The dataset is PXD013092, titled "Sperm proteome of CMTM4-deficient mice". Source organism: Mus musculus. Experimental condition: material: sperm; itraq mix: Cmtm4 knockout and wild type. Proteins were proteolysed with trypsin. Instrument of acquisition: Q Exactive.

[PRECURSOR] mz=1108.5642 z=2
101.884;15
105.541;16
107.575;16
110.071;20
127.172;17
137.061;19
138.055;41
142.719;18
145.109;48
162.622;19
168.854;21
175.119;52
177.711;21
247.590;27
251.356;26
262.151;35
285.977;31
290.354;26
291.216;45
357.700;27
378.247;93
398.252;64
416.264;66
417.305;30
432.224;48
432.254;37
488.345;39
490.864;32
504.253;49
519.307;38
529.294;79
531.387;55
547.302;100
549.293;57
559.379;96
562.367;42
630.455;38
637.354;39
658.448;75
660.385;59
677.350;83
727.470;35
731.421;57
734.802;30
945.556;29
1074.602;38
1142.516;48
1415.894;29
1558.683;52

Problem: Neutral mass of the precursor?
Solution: 2215.114 Da, where the mass equals 2 times (m/z − 1.00728).

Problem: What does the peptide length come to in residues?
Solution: 17 residues.

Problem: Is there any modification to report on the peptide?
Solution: Yes, it carries an iTRAQ 4-plex tag on the N-terminus and an iTRAQ 4-plex tag on K1.

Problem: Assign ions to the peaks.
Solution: 175.119 is y(1), 262.151 is y(2), 504.253 is y(4), 1142.516 is y(9), 1558.683 is y(13), 417.305 is b(1), 488.345 is b(2), 559.379 is b(3), 658.448 is b(4), 945.556 is b(7), 1074.602 is b(8), 637.354 is b(10)++, 727.470 is b(5)-H2O, 529.294 is b(8)-NH3++, 531.387 is a(3), 630.455 is a(4), 145.109 is tag ion

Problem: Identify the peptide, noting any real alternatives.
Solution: (+144.10)-K(+144.10)AAVSEAEAQFYEQNSR
Conf.: 0.99

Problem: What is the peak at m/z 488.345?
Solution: The ion b(2) gives the peak at m/z 488.345; it corresponds to the first 2 residues (KA), charge 1+.

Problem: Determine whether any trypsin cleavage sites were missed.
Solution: 1 left uncut: after K1.